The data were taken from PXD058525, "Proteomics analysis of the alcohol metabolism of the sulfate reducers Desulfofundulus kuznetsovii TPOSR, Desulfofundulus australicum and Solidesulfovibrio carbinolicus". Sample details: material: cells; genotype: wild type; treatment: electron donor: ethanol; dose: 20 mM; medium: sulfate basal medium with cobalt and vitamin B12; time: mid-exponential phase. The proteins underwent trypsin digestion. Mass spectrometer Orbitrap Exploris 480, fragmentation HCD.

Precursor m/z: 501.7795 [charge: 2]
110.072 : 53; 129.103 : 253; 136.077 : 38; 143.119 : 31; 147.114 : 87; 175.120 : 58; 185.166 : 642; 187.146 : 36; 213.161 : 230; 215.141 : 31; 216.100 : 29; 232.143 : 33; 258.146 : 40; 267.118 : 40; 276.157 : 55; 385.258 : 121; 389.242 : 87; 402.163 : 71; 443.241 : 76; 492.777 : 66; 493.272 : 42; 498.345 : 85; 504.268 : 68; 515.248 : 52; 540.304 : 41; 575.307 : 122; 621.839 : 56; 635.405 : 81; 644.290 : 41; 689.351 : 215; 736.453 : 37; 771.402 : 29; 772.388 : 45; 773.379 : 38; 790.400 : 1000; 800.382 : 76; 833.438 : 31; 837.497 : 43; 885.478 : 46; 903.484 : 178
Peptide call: VLTNADLEK
Certainty: confident
Theoretical neutral mass: 1001.5393 Da | Explained intensity: 79% | Bonds covered: 8 of 8 | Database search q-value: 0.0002 | From protein: Beta-ketoacyl-[acyl-carrier-protein] synthase III (fabH, A0A4P6HM95) | Location: 18-26 | Precursor neutral mass: 1001.544 Da | Order not fixed by the main ion series: none
Labelled peaks:
129.103,y1-H2O
147.114,y1
185.166,a2
187.146,int. LT-CO
213.161,b2
215.141,int. LT
216.100,int. TN
258.146,y2-H2O
276.157,y2
389.242,y3
402.163,int. TNAD
443.241,y8-H2O^2
492.777,prec-H2O^2
493.272,prec-NH3^2
504.268,y4
575.307,y5
689.351,y6
772.388,y7-H2O
773.379,y7-NH3
790.400,y7
885.478,y8-H2O
903.484,y8
Apparently also in the isolation window: KMYGGQTTHLPLR/3 at m/z 501.27, with y1 175.120, y3 385.258, y4 498.345, y5 635.405, y6 736.453, y7 837.497